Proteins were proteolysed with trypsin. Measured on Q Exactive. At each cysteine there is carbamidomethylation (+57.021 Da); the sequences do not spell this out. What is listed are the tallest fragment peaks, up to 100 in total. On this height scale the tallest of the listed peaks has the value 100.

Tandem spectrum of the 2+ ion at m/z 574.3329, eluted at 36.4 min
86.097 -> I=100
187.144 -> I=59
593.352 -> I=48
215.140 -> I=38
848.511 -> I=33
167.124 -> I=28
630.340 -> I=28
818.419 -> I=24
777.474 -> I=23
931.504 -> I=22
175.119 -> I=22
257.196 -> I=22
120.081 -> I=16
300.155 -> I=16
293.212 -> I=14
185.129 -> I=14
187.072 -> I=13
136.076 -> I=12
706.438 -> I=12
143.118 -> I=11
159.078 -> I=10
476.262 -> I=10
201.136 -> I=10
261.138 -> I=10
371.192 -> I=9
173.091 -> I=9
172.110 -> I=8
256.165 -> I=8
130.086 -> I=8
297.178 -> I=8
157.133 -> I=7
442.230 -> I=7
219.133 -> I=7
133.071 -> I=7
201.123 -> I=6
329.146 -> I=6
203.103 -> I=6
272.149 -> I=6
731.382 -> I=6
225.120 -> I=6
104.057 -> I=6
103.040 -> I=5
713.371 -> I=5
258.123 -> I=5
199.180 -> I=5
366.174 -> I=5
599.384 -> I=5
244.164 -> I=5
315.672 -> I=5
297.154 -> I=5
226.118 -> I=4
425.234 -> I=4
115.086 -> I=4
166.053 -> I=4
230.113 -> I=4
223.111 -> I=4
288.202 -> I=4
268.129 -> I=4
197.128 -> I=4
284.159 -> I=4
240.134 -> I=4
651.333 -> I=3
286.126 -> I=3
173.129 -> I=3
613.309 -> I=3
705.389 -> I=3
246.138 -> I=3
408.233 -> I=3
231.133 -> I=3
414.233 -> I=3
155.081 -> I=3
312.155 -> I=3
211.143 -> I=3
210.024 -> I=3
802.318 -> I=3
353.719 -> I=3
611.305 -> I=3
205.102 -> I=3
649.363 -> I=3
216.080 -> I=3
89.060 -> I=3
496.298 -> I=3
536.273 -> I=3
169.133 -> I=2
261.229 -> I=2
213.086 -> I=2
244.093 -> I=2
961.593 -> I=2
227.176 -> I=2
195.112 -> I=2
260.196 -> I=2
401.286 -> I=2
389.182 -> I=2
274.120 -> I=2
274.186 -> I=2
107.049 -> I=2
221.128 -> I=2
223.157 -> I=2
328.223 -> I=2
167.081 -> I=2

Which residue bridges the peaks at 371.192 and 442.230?
The match is alanine (A): gap 71.038, residue mass 71.037.

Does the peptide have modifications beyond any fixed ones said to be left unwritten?
No, none.

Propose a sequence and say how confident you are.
{"DAIAALPAHLR": "99%"}

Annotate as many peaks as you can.
86.097 -> Imm-L/I | 159.078 -> a2 | 175.119 -> y1 | 187.072 -> b2 | 256.165 -> AIA internal | 288.202 -> y2 | 297.178 -> y5++ | 300.155 -> b3 | 353.719 -> y6++ | 371.192 -> b4 | 408.233 -> y3-NH3 | 414.233 -> a5 | 442.230 -> b5 | 496.298 -> y4 | 593.352 -> y5 | 705.389 -> b8-H2O | 706.438 -> y6 | 777.474 -> y7 | 848.511 -> y8 | 961.593 -> y9
Looks chimeric with: TLLSTPGMAVR, 2+, precursor 573.32. Ions: 215.140 -> b2 | 274.186 -> y2 | 328.223 -> b3 | 476.262 -> y4 | 630.340 -> y6 | 731.382 -> y7 | 818.419 -> y8 | 931.504 -> y9